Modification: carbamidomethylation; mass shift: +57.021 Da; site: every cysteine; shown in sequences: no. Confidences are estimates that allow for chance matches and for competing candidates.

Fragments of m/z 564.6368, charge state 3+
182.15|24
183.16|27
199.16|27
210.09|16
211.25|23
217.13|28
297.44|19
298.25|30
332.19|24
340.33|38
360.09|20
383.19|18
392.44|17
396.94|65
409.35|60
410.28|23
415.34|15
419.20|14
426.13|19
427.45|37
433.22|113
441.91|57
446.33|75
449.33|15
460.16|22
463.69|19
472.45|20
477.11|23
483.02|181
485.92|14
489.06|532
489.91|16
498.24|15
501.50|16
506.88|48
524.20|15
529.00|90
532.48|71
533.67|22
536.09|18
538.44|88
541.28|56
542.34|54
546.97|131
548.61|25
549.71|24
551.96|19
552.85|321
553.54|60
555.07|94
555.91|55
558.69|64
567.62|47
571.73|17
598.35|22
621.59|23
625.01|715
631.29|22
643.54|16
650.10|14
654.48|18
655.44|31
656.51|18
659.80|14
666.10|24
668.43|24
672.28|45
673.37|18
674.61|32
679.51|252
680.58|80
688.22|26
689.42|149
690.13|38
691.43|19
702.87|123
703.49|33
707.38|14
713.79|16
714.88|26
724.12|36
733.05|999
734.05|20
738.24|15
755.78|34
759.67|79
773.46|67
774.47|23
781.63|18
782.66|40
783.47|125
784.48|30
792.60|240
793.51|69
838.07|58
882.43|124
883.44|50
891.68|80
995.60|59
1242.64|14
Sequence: QVSEDGGQVLFVGTKK
Chance of being right: 0.99
PTMs: none | Calculated mass: 1690.8890 Da | Matched intensity: 59% | Backbone bonds with an ion: 10 of 15 | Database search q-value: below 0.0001 | From protein: Small ribosomal subunit protein uS2 (rpsB, A6QGF6) | Measured neutral mass: 1690.889 Da
Assignments: 211.25 = b(2)-17, 433.22 = y(4), 446.33 = y(8)^2+, 483.02 = y(14)-18^3+, 489.06 = y(14)^3+, 532.48 = y(5), 533.67 = y(5) isotope, 541.28 = b(5)-18, 567.62 = y(11)^2+, 598.35 = b(6)-18, 625.01 = y(12)^2+, 655.44 = b(7)-18, 679.51 = y(6), 680.58 = y(6) isotope, 689.42 = y(13)^2+, 733.05 = y(14)^2+, 782.66 = y(15)^2+, 783.47 = b(8)-18, 784.48 = b(8)-18 isotope, 792.60 = y(7), 793.51 = y(7) isotope, 882.43 = b(9)-18, 891.68 = y(8), 995.60 = b(10)-18

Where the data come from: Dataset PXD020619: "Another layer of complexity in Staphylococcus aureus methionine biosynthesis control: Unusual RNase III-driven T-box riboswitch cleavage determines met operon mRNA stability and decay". Sample origin: Staphylococcus aureus subsp. aureus str. Newman. Experimental condition: strain: Newman; material: cells; medium: chemically defined medium without methionine; treatment: methionine addition after methionine deprivation; dose: 10 mM methionine; time: 240 min after methionine addition; method: Orbitrap Elite, label-free. Protease for the digest: trypsin. Fragmentation method: CID. MS2 resolution: low (0.5 m/z tolerance).